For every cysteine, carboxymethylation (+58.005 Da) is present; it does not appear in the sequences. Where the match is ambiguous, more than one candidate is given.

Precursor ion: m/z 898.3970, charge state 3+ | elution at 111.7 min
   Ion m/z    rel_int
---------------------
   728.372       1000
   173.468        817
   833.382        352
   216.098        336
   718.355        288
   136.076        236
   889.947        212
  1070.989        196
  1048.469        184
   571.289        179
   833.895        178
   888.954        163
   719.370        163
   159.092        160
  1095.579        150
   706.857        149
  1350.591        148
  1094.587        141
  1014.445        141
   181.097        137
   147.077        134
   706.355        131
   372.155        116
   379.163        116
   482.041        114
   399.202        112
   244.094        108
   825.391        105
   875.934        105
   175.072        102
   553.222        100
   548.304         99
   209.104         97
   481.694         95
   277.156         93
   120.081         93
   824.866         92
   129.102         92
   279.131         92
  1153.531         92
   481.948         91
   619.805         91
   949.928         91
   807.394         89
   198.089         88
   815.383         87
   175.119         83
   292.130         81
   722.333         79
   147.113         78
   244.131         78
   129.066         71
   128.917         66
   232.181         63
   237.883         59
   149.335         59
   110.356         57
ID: SSSQYIESFWQSSQSQN[Deamidated]FTAHDK
How sure: confident
Next best: nothing close
Monoisotopic mass: 2692.1678 Da | Precursor mass error: +0.5 ppm | Bond coverage: 11 of 22 | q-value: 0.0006 | Measured neutral mass: 2692.169 Da | Residues the ladder does not order: S3-Y5, S8-Q11, S12-Q14, S15-Q16, T19-A20, H21-D22
Fragment matches: 120.081 is imm. F | 129.102 is y1-H2O | 136.076 is imm. Y | 147.077 is a2 | 147.113 is y1 | 159.092 is imm. W | 175.072 is b2 | 244.094 is b3-H2O | 244.131 is y2-H2O | 372.155 is b4-H2O | 379.163 is internal SQY | 399.202 is y3 | 553.222 is b5 | 571.289 is y5 | 718.355 is y6 | 815.383 is y7-H2O | 833.382 is y7 | 949.928 is y16++ | 1014.445 is y17++ | 1048.469 is y9 | 1070.989 is y18++ | 1350.591 is y12

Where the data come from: Species: Homo sapiens. Recorded for this sample: material: immortalized podocytes, streptavidin pulldown; treatment: BioID bait Rac1; genotype: nucleotide-free mutant. enzyme=trypsin. Instrument of acquisition: Orbitrap Fusion.